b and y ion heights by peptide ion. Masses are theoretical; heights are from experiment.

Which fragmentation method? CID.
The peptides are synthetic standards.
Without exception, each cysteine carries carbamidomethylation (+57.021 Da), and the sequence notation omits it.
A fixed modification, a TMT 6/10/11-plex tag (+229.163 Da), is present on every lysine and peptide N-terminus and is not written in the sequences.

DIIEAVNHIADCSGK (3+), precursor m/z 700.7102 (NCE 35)
345.197[0.05] b1,
376.276[0.12] y1,
433.297[0.12] y2,
458.281[0.07] b2,
490.258[0.07] y7²⁺,
520.329[0.16] y3,
558.787[0.07] y8²⁺,
561.311[0.72] b8²⁺,
571.365[0.10] b3,
615.809[0.10] y9²⁺,
617.853[0.40] b9²⁺,
653.372[0.31] b10²⁺,
665.343[0.04] y10²⁺,
680.360[0.41] y4,
710.885[0.23] b11²⁺,
765.383[0.02] y12²⁺,
771.445[0.17] b5,
790.901[0.09] b12²⁺,
795.387[0.29] y5,
821.925[0.02] y13²⁺,
834.417[0.06] b13²⁺,
862.927[0.04] b14²⁺,
866.424[1.00] y6,
870.513[0.20] b6,
878.467[0.04] y14²⁺,
979.508[0.21] y7,
984.556[0.40] b7,
1116.567[0.02] y8,
1121.615[0.03] b8,
1230.610[0.01] y9

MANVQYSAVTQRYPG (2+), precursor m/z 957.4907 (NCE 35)
361.211[0.07] b1,
432.248[0.06] b2,
489.754[0.03] y9²⁺,
492.257[0.02] y4,
546.291[0.17] b3,
571.285[0.05] y10²⁺,
620.315[0.06] y5,
635.315[0.03] y11²⁺,
645.359[0.16] b4,
721.363[0.21] y6,
741.870[0.11] y13²⁺,
773.418[0.27] b5,
789.917[0.41] b12²⁺,
820.431[0.17] y7,
871.448[0.82] b13²⁺,
891.468[0.40] y8,
919.975[1.00] b14²⁺,
936.481[0.25] b6,
978.500[0.15] y9,
1023.513[0.12] b7,
1094.550[0.12] b8,
1141.564[0.18] y10,
1193.619[0.22] b9,
1269.622[0.18] y11,
1294.666[0.06] b10,
1368.691[0.10] y12,
1422.725[0.04] b11,
1482.734[0.09] y13,
1553.771[0.10] y14,
1578.826[0.02] b12,
1741.889[0.07] b13

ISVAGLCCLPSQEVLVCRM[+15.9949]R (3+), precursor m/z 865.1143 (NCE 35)
600.392[0.50] b4,
657.413[0.50] b5,
770.497[0.50] b6,
832.407[1.00] y13²⁺,
997.476[0.50] y16²⁺,
1090.559[0.50] b8,
1126.044[1.00] y19²⁺,
1203.643[1.00] b9

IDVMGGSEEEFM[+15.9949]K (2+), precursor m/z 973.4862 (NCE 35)
343.254[0.10] b1,
376.276[0.11] y1,
458.281[1.00] b2,
523.311[0.07] y2,
529.257[0.08] y6²⁺,
557.350[0.41] b3,
670.380[0.15] y3,
688.390[0.40] b4,
744.849[0.02] y11²⁺,
745.412[0.25] b5,
799.422[0.11] y4,
802.433[0.13] b6,
889.465[0.09] b7,
928.465[0.22] y5,
1018.508[0.27] b8,
1057.507[0.09] y6,
1144.539[0.08] y7,
1147.550[0.33] b9,
1201.561[0.14] y8,
1258.582[0.51] y9,
1276.593[0.35] b10,
1389.623[0.34] y10,
1423.661[0.19] b11,
1488.691[0.50] y11,
1570.697[0.12] b12,
1603.718[0.22] y12

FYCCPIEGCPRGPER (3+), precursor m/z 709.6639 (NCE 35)
356.198[0.04] y6²⁺,
377.239[0.14] b1,
401.214[0.03] y3,
436.214[0.01] y7²⁺,
458.236[0.16] y4,
464.725[0.42] y8²⁺,
529.246[0.02] y9²⁺,
540.302[0.12] b2,
585.788[0.01] y10²⁺,
634.314[0.13] y11²⁺,
714.330[0.01] y12²⁺,
794.345[0.12] y13²⁺,
835.378[0.16] b11²⁺,
860.363[0.43] b4,
863.889[0.05] b12²⁺,
875.877[0.37] y14²⁺,
912.415[0.15] b13²⁺,
928.442[0.07] y8,
957.416[0.01] b5,
976.936[1.00] b14²⁺,
1057.484[0.01] y9,
1070.500[0.09] b6,
1199.543[0.19] b7,
1256.564[0.02] b8,
1416.595[0.03] b9

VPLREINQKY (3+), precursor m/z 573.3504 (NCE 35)
329.239[0.20] b1,
334.202[0.01] y3²⁺,
348.242[0.05] b4²⁺,
391.224[0.01] y4²⁺,
412.763[0.04] b5²⁺,
426.291[0.02] b2,
469.305[0.04] b6²⁺,
512.287[0.02] y6²⁺,
526.327[0.04] b7²⁺,
539.339[0.14] y2,
590.338[0.04] y7²⁺,
646.880[0.02] y8²⁺,
667.398[0.06] y3,
695.477[1.00] b4,
768.985[0.03] b9²⁺,
781.441[0.88] y4,
894.525[0.04] y5,
1023.567[0.03] y6

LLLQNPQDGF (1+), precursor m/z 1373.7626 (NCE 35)
456.338[0.10] b2,
563.246[0.04] y5,
569.422[0.13] b3,
677.289[0.02] y6,
697.481[0.25] b4,
811.524[0.56] b5,
908.577[0.03] b6,
918.432[0.01] y8,
1031.516[0.03] y9,
1036.635[0.08] b7,
1151.662[1.00] b8,
1208.684[0.25] b9

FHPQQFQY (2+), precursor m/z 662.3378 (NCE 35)
310.140[0.03] y2,
370.208[0.02] b4²⁺,
377.239[0.04] b1,
434.237[0.19] b5²⁺,
457.208[0.03] y3,
507.772[0.25] b6²⁺,
514.298[0.43] b2,
571.801[1.00] b7²⁺,
585.267[0.03] y4,
611.350[0.01] b3,
739.409[0.13] b4,
810.378[0.23] y6,
867.467[0.13] b5,
947.437[0.01] y7,
1014.536[0.13] b6

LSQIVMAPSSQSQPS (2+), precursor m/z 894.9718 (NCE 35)
331.161[0.02] y3,
343.254[0.03] b1,
418.193[0.01] y4,
430.286[0.03] b2,
546.252[0.02] y5,
558.345[0.05] b3,
633.284[0.04] y6,
671.429[0.21] b4,
720.316[0.08] y7,
770.497[0.40] b5,
817.369[0.60] y8,
901.538[0.27] b6,
972.575[1.00] b7,
1019.446[0.13] y10,
1069.628[0.02] b8,
1118.515[0.07] y11,
1156.660[0.04] b9,
1231.599[0.01] y12,
1243.692[0.03] b10,
1359.657[0.01] y13,
1371.750[0.04] b11,
1446.689[0.05] y14,
1458.782[0.03] b12,
1586.841[0.41] b13

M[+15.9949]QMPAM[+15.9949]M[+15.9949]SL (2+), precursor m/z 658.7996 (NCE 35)
366.169[0.09] y3,
377.206[0.01] b1,
505.264[0.03] b2,
513.205[0.14] y4,
584.242[0.33] y5,
636.305[1.00] b3,
681.295[0.77] y6,
733.357[0.01] b4,
804.395[0.21] b5,
812.335[0.02] y7,
940.394[0.01] y8,
951.430[0.24] b6,
1098.465[0.02] b7

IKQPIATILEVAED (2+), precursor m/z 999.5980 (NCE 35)
605.900[0.15] b7²⁺,
662.442[0.27] b8²⁺,
675.320[0.02] y6,
700.512[0.04] b2,
718.984[0.32] b9²⁺,
783.505[1.00] b10²⁺,
788.404[0.01] y7,
828.571[0.10] b3,
833.039[0.70] b11²⁺,
868.558[0.52] b12²⁺,
889.451[0.03] y8,
925.624[0.04] b4,
933.079[0.55] b13²⁺,
960.488[0.05] y9,
1038.708[0.04] b5,
1109.745[0.02] b6,
1170.625[0.01] y11,
1210.792[0.03] b7,
1323.876[0.05] b8,
1436.960[0.03] b9,
1566.003[0.03] b10,
1655.942[0.01] y13